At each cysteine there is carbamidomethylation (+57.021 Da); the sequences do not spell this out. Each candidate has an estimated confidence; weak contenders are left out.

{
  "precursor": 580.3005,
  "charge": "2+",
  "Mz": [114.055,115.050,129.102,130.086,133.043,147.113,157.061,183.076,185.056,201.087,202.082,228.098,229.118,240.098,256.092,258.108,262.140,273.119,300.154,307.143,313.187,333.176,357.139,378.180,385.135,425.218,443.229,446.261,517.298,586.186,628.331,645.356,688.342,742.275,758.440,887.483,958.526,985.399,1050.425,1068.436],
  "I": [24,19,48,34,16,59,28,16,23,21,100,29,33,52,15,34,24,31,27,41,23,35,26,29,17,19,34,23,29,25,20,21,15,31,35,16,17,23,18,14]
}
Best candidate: SNAELQALADK
Confidence: very strong, 99%
Lower-ranked matches: none
Modifications: none
Elemental formula: C48H82N14O19
Backbone bonds with an ion: 9 of 10
Protein's organism: Spodoptera frugiperda
Neutral mass: 1158.586 Da
Residues whose order the peaks leave open: S1-N2
Fragment ions: y1 = 147.113; y2 = 262.140; y3 = 333.176; y4 = 446.261; y5 = 517.298; y6 = 645.356; y7 = 758.440; y8 = 887.483; y9 = 958.526; b2 = 202.082; b3 = 273.119; y1-H2O = 129.102; y1-NH3 = 130.086; y6-NH3 = 628.331; b2-NH3 = 185.056; b3-NH3 = 256.092; b4-NH3 = 385.135; internal AE-H2O = 183.076; internal AE = 201.087; internal LAD = 300.154; internal LQA = 313.187

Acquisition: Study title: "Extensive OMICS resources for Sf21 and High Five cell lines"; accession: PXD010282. The study covers Spodoptera frugiperda and Trichoplusia ni. Sample conditions: strain: Sf21; material: cells; extract: tryptic peptides, high pH reversed-phase prefractionated; method: MaxQuant Andromeda peak list, HCD FTMS. Digestion was done with trypsin. Fragment m/z values are singly charged equivalents where a charge could be assigned, and as recorded otherwise.